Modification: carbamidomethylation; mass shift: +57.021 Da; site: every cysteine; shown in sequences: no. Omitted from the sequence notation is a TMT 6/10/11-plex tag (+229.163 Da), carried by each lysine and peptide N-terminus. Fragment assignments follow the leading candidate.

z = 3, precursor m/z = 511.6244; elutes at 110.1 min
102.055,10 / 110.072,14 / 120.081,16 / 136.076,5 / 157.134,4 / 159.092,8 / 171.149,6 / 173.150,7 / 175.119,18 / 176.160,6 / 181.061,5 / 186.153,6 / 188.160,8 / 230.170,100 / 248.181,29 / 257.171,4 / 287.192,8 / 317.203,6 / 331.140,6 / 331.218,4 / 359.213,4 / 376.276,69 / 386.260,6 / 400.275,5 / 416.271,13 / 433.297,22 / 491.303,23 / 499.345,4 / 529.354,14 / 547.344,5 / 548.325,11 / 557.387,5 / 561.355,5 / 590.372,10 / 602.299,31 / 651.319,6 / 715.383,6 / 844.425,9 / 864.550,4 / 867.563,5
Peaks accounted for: 376.276 = y1; 491.303 = y2; 590.372 = y3; 359.213 = b1; 602.299 = b4; 715.383 = b5; 844.425 = b6; 331.218 = a1; 102.055 = imm. E; 230.170 = cleaved tag
Ranked matches:
1) EGADLEVVDK: near certain
Modified residues: only the fixed ones; Molecular formula: C61[13C]8H115N13[15N]2O23; Calculated monoisotopic mass: 1531.8499 Da; Precursor mass error: +0.9 ppm; Share of listed intensity explained: 51%; Bonds covered: 7 of 9; Measured neutral mass: 1531.851 Da

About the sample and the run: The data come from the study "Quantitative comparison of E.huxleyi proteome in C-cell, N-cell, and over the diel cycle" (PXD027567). Species: Emiliania huxleyi. The peptides result from digestion with trypsin. Setup: Q Exactive HF, HCD.